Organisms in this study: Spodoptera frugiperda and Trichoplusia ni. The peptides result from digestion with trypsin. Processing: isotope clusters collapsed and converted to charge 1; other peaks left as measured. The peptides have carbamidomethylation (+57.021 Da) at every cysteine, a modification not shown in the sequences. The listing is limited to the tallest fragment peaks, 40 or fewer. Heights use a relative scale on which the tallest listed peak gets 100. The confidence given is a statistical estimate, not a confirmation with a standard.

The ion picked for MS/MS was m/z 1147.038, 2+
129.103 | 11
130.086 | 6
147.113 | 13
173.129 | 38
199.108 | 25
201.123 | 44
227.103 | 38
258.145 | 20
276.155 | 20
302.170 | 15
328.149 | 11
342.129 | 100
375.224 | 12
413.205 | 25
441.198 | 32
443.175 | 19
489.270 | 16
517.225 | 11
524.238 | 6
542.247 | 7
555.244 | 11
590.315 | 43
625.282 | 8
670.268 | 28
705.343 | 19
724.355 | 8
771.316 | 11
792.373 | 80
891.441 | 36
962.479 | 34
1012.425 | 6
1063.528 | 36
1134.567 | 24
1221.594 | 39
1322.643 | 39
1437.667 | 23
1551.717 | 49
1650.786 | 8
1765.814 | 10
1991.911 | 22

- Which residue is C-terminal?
  K, lysine.

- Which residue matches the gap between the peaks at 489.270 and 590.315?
  The difference is 101.045, which corresponds to threonine (T), residue mass 101.048.

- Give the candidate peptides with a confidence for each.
    SLTPEDVNDTSATAVSDTNVEK [very strong, 99%]

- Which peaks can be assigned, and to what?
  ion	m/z
y(1)	147.113
y(2)	276.155
y(3)	375.224
y(4)	489.270
y(5)	590.315
y(6)	705.343
y(7)	792.373
y(8)	891.441
y(9)	962.479
y(10)	1063.528
y(11)	1134.567
y(12)	1221.594
y(13)	1322.643
y(14)	1437.667
y(15)	1551.717
y(16)	1650.786
y(17)	1765.814
y(19)	1991.911
b(2)	201.123
b(3)	302.170
y(1)-H2O	129.103
y(1)-NH3	130.086
y(2)-H2O	258.145
b(6)-H2O	625.282
b(7)-H2O	724.355
a(2)	173.129
int TP	199.108
int PE	227.103
int TPE	328.149
int PED	342.129
int PEDV	441.198
int TPED	443.175
int PEDVN	555.244
int PEDVND	670.268

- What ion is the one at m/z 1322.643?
  m/z 1322.643: y(13), the last 13 residues (TSATAVSDTNVEK), charge 1+.

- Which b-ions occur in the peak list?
  b2 and b3.

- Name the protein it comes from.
  Uncharacterized protein LOC118268165 (LOC118268165, A0A9R0EJV4, Spodoptera frugiperda), residues 1095 to 1116.